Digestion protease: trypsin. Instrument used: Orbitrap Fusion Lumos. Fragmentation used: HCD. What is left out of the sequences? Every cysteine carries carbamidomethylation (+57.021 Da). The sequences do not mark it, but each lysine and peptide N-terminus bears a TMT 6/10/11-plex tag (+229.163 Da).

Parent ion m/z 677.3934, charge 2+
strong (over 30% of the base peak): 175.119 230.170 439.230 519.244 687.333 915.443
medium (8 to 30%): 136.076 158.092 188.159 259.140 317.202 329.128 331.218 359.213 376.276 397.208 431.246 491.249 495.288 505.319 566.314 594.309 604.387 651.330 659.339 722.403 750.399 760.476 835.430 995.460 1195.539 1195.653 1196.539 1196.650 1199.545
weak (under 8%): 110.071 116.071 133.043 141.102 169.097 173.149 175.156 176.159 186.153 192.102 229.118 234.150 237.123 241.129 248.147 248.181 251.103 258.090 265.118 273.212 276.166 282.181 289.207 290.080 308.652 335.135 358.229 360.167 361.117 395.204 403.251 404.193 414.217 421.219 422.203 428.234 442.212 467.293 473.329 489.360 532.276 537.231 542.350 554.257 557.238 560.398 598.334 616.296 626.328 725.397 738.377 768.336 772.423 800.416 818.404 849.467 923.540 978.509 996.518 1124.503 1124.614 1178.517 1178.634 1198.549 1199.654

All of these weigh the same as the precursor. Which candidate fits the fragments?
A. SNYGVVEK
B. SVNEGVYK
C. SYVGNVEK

SNYGVVEK, choice A. Matched b and y ions stand at 12 for A, 3 for B and 7 for C.

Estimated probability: 99%
Fragment ions: 136.076 is imm(Y), 230.170 is intact tag, 289.207 is a1, 317.202 is b1, 376.276 is y1, 403.251 is a2, 414.217 is b2-NH3, 431.246 is b2, 505.319 is y2, 566.314 is a3, 594.309 is b3, 604.387 is y3, 651.330 is b4, 722.403 is a5, 750.399 is b5, 760.476 is y5, 849.467 is b6, 923.540 is y6, 978.509 is b7
Another precursor seems to contribute: ECPAIDYTR (2+, m/z 677.34): 175.119 is y1, 276.166 is y2, 439.230 is y3, 519.244 is b2, 554.257 is y4, 616.296 is b3, 687.333 is b4, 738.377 is y6, 800.416 is b5, 835.430 is y7, 915.443 is b6, 995.460 is y8